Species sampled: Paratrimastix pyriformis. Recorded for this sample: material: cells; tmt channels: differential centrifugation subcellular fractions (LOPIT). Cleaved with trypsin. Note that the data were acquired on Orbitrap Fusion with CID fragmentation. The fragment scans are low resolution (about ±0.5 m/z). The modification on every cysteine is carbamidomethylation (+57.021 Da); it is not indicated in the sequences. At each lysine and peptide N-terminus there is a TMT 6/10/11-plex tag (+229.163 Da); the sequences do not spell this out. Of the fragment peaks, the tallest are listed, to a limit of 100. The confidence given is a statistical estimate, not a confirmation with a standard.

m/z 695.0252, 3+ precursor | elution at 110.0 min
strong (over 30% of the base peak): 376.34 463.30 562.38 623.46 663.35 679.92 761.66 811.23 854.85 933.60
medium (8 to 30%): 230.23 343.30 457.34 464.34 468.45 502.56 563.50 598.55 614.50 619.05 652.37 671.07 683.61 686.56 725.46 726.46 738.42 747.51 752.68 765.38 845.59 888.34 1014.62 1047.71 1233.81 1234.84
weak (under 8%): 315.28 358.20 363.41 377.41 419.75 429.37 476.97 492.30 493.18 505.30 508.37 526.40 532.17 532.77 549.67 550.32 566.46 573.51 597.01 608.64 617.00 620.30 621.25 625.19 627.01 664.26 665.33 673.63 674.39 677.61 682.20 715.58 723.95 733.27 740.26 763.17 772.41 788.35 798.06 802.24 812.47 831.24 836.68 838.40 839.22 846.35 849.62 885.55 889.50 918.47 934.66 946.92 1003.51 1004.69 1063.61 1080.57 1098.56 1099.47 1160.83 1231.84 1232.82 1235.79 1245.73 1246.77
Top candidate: N(deam)CDPNGPLM(ox)LYVSK
Conf.: more likely than not
Other contenders: NCDPN(deam)GPLM(ox)LYVSK (less likely)
Peak labels (best match):
mz,ion
376.34,y1
377.41,y1 iso1
463.30,y2
464.34,y2 iso1
505.30,b2
562.38,y3
563.50,y3 iso1
598.55,y8(2+)
614.50,b9-H2O(2+)
620.30,b3
623.46,b9(2+)
627.01,y9(2+)
671.07,b10-H2O(2+)
679.92,b10(2+)
725.46,y4
726.46,y4 iso1
761.66,b11(2+)
811.23,b12(2+)
845.59,b13-H2O(2+)
854.85,b13(2+)
888.34,b6
889.50,b6 iso1